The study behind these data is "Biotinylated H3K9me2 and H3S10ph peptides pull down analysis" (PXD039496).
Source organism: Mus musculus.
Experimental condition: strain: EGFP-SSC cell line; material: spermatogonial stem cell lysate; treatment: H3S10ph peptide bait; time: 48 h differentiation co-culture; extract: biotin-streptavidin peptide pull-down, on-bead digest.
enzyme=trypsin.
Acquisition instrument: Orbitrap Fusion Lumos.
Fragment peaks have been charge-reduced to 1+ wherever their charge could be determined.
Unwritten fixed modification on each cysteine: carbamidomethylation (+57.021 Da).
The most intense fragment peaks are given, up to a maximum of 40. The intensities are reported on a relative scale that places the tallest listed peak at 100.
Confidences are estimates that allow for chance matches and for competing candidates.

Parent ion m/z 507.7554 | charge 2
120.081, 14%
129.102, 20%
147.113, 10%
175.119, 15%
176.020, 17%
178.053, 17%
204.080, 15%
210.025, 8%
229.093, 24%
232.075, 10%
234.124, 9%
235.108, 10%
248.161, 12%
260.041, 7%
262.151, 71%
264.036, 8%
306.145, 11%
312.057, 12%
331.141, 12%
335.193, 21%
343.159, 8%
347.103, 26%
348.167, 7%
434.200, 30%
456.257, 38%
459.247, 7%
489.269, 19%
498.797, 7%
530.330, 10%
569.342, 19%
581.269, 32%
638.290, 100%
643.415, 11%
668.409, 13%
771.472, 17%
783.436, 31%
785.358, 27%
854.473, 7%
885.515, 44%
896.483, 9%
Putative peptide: CADVLPSPR (0.99)
Theoretical neutral mass: 1013.4964 Da | Matched intensity: 35% | Protein: DNA topoisomerase 2-alpha (Top2a, Q01320) | Position in protein: 1205-1213 | Organism: Mus musculus | Observed mass: 1013.496 Da | Residues whose order the peaks leave open: P6-P8
Fragment ions:
638.29	b6-H2O
456.26	y4
783.44	y7
347.10	b3
569.34	y5
204.08	a2
175.12	y1
668.41	y6
232.08	b2
854.47	y8